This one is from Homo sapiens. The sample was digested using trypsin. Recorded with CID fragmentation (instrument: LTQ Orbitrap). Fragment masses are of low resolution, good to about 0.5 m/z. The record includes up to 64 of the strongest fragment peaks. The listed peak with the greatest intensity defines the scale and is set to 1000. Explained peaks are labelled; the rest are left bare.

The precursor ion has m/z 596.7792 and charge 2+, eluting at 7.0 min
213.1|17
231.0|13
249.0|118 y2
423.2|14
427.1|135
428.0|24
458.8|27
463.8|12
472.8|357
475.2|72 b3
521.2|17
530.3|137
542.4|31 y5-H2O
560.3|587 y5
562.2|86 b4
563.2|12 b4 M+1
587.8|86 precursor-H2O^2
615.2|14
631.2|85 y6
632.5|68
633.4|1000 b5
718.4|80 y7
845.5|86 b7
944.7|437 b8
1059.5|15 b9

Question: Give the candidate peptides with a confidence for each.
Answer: (+229.16)-SSASAPDVDD [99%]

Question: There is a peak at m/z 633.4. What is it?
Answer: Peak m/z 633.4 -> b5: the first 5 residues (SSASA), charge 1+.

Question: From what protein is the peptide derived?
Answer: SERPINE1 mRNA-binding protein 1 (SERBP1, Q8NC51), residues 391 to 400.